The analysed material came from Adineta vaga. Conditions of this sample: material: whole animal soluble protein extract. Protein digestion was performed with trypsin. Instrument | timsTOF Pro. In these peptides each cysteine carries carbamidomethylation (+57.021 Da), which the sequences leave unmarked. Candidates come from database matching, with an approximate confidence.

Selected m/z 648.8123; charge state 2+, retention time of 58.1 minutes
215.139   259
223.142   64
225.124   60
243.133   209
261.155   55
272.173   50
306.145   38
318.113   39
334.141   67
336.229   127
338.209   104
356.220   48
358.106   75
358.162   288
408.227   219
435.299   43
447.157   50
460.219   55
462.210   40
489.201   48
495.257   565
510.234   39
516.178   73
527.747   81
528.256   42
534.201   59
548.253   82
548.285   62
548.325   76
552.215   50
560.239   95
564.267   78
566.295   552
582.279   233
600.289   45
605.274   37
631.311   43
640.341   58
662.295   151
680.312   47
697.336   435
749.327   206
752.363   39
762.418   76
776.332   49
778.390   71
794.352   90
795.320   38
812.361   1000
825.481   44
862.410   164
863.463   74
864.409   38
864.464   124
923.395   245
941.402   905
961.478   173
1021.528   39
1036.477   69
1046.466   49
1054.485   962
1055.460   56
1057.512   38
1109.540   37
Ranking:
- EILEDMASFNK: 0.99
Mods: none
Chemical formula: C56H89N13O20S
Calculated monoisotopic mass: 1295.6068 Da
Cleavages seen: 8 of 10
Measured neutral mass: 1295.610 Da
Residues whose order the peaks leave open: E1-I2, N10-K11
Peak annotations:
ion	m/z
y(2)	261.155
y(3)	408.227
y(4)	495.257
y(5)	566.295
y(6)	697.336
y(7)	812.361
y(8)	941.402
y(9)	1054.485
y(9) 2+	527.747
b(2)	243.133
b(3)	356.220
b(5)	600.289
b(9)	1036.477
y(5)-H2O	548.285
y(6)-NH3	680.312
y(7)-H2O	794.352
y(8)-H2O	923.395
b(2)-H2O	225.124
b(3)-H2O	338.209
b(5)-H2O	582.279
a(2)	215.139
internal-ASF	306.145
internal-DMA	318.113
internal-LED	358.162
internal-EDMA	447.157
internal-LEDM	489.201